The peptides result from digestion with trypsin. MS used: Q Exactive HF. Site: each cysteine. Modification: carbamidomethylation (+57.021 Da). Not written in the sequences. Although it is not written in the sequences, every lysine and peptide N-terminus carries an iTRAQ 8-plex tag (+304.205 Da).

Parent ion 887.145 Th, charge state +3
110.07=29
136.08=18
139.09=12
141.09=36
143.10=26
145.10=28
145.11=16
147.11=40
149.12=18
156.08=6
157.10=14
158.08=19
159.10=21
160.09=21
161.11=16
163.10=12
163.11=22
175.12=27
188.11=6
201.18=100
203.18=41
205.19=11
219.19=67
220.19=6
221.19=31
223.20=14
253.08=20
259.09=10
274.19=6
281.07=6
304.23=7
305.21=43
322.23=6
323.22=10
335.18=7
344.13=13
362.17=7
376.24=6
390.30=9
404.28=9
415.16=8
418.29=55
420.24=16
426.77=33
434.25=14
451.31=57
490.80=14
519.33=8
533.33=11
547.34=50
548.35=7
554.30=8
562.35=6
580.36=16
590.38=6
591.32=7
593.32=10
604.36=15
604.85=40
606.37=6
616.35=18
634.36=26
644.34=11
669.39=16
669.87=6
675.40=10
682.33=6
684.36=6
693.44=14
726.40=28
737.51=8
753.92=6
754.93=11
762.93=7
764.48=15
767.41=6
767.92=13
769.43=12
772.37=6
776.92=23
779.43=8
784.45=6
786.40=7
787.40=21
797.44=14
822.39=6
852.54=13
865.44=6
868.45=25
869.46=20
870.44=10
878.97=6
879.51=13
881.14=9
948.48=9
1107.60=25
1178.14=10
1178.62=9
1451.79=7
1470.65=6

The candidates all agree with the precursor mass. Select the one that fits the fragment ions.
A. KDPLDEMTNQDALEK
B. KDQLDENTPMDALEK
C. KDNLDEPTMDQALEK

B, KDQLDENTPMDALEK. Count the b and y ions that match: 9 for A, 18 for B and 8 for C.

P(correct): 0.99
Peak assignments:
int PMD 344.13
int PMDA 415.16
b2++ 426.77
y1 451.31
b3++ 490.80
b4++ 547.34
y7++ 554.30
y2-H2O 562.35
y2 580.36
b5++ 604.85
b6++ 669.39
y3 693.44
b7++ 726.40
b1 737.51
y4 764.48
b8-H2O++ 767.92
b8++ 776.92
b2 852.54
y5 879.51
precursor-H2O+++ 881.14
b11++ 948.48
y7 1107.60
b7 1451.79